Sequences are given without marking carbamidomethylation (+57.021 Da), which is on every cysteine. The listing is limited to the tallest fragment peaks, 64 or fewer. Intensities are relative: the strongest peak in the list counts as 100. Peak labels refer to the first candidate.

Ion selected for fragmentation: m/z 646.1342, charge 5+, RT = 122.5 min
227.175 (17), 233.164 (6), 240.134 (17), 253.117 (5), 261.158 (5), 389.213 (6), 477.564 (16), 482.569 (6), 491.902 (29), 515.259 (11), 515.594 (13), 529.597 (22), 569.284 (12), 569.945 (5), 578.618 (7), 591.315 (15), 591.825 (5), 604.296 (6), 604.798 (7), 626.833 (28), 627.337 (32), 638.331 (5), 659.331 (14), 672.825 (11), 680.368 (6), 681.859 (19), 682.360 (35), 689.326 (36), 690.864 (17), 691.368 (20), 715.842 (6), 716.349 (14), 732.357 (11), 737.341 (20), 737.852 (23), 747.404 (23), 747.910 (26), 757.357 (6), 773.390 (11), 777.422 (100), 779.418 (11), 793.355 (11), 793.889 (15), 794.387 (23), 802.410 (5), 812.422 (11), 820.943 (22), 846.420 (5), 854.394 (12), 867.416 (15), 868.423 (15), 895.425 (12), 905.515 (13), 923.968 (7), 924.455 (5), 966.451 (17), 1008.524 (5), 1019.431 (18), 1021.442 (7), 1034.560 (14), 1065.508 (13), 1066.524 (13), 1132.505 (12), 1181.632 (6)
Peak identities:
y5+ 680.368
y6+ 777.422
y6++ 389.213
y7+ 905.515
y8+ 1034.560
y9+ 1181.632
y9++ 591.315
y10++ 626.833
y11++ 690.864
y12++ 747.404
y13++ 820.943
b6+ 794.387
b10++ 604.296
b11++ 672.825
b12++ 737.341
b12+++ 491.902
b13++ 793.889
b13+++ 529.597
b14++ 867.416
b14+++ 578.618
b15++ 923.968
y11-H2O++ 681.859
y11-NH3++ 682.360
y13-NH3++ 812.422
int LF-CO 233.164
int LF 261.158
b10++ iso1 604.798
y10++ iso1 627.337
y11++ iso1 691.368
y12++ iso1 747.910
Suggested sequence: (carb)-KPKMEHVQADHELFLQAFEKPTQIYR, confident
Protein: Polycomb protein SUZ12 (SUZ12, Q15022) | Measured neutral mass: 3225.635 Da | Order taken from the database: K1-H6, V7-D10, T22-R26

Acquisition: The sample analysed here came from Homo sapiens. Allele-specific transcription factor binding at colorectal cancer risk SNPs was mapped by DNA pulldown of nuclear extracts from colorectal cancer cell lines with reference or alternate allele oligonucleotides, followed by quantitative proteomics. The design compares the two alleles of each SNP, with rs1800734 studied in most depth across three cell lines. The sample: strain: LoVo. enzyme=trypsin. Fragment ions were generated by HCD.